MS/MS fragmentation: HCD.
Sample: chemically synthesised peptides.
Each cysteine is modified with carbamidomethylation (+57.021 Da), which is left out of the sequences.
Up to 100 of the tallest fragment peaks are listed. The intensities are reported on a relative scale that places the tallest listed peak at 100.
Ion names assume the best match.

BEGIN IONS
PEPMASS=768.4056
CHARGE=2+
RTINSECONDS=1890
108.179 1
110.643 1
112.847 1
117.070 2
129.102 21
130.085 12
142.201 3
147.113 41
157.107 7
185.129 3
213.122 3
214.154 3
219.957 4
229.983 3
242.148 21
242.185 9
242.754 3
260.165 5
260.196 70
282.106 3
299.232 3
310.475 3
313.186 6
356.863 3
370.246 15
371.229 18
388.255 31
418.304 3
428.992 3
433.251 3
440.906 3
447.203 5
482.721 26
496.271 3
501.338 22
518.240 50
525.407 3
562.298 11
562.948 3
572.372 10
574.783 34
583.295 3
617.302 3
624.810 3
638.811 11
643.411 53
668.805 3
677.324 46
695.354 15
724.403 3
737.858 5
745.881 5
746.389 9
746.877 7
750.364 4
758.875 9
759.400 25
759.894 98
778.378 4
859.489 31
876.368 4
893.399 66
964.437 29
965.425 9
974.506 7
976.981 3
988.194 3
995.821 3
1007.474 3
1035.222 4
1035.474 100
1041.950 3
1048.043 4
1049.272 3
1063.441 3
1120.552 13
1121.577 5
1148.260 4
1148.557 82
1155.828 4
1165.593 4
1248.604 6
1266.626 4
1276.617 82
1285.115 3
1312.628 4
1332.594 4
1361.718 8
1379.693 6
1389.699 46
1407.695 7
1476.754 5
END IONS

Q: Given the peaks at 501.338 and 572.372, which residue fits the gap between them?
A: For a gap of 71.034, the match is alanine (A), with residue mass 71.037.

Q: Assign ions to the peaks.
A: 129.102 is y(1)-H2O, 130.085 is y(1)-NH3, 147.113 is y(1), 185.129 is int(AL), 214.154 is int(LQ-CO), 242.148 is int(LQ), 242.185 is y(2)-H2O, 260.196 is y(2), 313.186 is int(ALQ), 370.246 is y(3)-H2O, 371.229 is y(3)-NH3, 388.255 is y(3), 433.251 is b(3), 447.203 is b(7)++, 482.721 is b(8)++, 501.338 is y(4), 518.240 is b(9)++, 562.298 is b(4), 572.372 is y(5), 574.783 is b(10)++, 624.810 is y(11)-H2O++, 638.811 is b(11)++, 643.411 is y(6), 677.324 is b(5), 695.354 is b(12)++, 759.400 is precursor-H2O++, 759.894 is precursor-NH3++, 778.378 is b(6), 859.489 is y(8), 876.368 is b(7)-NH3, 893.399 is b(7), 964.437 is b(8), 974.506 is y(9), 1007.474 is a(9), 1035.474 is b(9), 1148.557 is b(10), 1248.604 is y(11)-H2O, 1266.626 is y(11), 1276.617 is b(11), 1379.693 is y(12), 1389.699 is b(12)

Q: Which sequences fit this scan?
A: RIYEDTDAALQLK
Certainty: 99%

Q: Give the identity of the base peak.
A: The signal at m/z 1035.474 corresponds to b(9), namely the first 9 residues (RIYEDTDAA), charge 1+.

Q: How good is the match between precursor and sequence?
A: The error is -1.6 ppm relative to the theoretical m/z of 768.4068.

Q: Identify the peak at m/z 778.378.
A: Assignment for m/z 778.378: b(6), i.e. the first 6 residues (RIYEDT), charge 1+.

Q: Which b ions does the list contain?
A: b3, b4, b5, b6, b7, b8, b9, b10, b11 and b12.